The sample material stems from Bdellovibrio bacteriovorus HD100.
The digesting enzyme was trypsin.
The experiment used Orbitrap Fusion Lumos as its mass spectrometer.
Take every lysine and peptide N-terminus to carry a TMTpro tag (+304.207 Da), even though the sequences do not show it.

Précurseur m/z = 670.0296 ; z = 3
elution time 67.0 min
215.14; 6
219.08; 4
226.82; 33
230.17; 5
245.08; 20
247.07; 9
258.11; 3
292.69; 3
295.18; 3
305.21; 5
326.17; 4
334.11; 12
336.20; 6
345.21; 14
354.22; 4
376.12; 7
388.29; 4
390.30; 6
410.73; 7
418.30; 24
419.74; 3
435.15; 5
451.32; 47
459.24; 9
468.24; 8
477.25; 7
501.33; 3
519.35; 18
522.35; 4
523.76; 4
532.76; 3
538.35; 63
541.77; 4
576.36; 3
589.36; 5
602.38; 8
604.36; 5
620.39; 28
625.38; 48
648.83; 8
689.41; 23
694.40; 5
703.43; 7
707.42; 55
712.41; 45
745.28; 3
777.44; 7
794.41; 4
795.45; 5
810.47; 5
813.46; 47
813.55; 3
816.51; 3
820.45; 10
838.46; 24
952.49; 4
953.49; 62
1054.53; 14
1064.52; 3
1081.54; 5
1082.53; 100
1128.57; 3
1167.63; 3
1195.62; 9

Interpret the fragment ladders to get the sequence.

The precursor appears at m/z 670.0296 with charge 3+; its neutral mass is 2007.067 Da.

Starting from water plus a proton (19.018), the y series reads from the C-terminus:
y1 451.32: +432.30 = K(+304.21)
y2 538.35: +87.03 = S
y3 625.38: +87.03 = S
y4 712.41: +87.03 = S
y5 813.46: +101.05 = T
Taking the last y ion from MH+ leaves 1194.61 = a stretch of undetermined residues

b series, read from the N-terminus, beginning at a proton (1.007):
b1 418.30: +417.29 = L/I with the terminal +304.21
b2 519.35: +101.05 = T
b3 620.39: +101.04 = T
b4 707.42: +87.03 = S
b5 838.46: +131.04 = M
b6 953.49: +115.03 = D
b7 1082.53: +129.04 = E
b8 1195.62: +113.09 = L/I

The matching sequence is LTTSMDEITSSSK, which has a calculated mass of 2007.069 Da. Telling L from I takes more than these masses.

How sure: near certain
What each peak is:
internal IT	215.14
internal SM	219.08
internal DE	245.08
internal MD	247.07
tag ion	305.21
internal SMD	334.11
internal MDE	376.12
a1	390.30
b1	418.30
internal TSMD	435.15
y1	451.32
b2-H2O	501.33
b2	519.35
y2	538.35
b3-H2O	602.38
b3	620.39
y3	625.38
b4-H2O	689.41
y4-H2O	694.40
b4	707.42
y4	712.41
y5-H2O	795.45
a5	810.47
y5	813.46
b5-H2O	820.45
b5	838.46
b6	953.49
a7	1054.53
b7-H2O	1064.52
b7	1082.53
a8	1167.63
b8	1195.62